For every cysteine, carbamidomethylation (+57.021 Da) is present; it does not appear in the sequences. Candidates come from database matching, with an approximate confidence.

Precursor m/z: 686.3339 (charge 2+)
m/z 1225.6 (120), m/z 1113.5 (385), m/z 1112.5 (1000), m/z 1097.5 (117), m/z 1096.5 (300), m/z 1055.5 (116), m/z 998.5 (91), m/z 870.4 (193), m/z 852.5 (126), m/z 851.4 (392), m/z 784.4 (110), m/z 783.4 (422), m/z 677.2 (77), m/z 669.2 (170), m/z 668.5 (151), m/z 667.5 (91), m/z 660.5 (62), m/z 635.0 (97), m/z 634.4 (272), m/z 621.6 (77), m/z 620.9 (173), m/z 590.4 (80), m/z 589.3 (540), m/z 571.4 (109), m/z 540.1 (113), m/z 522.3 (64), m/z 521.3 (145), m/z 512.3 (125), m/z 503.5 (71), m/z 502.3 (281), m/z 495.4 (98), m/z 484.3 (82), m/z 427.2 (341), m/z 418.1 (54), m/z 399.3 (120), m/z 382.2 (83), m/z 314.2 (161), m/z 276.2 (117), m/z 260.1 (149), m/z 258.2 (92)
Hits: {"MKGGFYVSPEEK": "confident, 99%"}
Molecular formula: C62H94N14O19S; Calculated mass: 1370.6540 Da; Error: -0.6 ppm; Explained intensity: 69%; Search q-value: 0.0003; Neutral mass: 1370.653 Da
Annotated peaks:
y2-H2O 258.2
b2 260.1
y2 276.2
y4-H2O or b9^2 484.3
y4 502.3
y4 iso1 503.5
b5 521.3
b5 iso1 522.3
y5 589.3
y5 iso1 590.4
y11^2 620.9
parent-H2O^2 677.2
b7 783.4
b7 iso1 784.4
y7 851.4
b8 870.4
y8 998.5
y9 1055.5
b10 1096.5
b10 iso1 1097.5
y10 1112.5
y10 iso1 1113.5
b11 1225.6

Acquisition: The biological material was derived from Oryza sativa. Sample conditions: material: undifferentiated cultured cells; extract: tryptic digest. Proteins were subjected to digestion with trypsin. Instrument for these spectra: LTQ Orbitrap. MS2 resolution: low (0.5 m/z tolerance).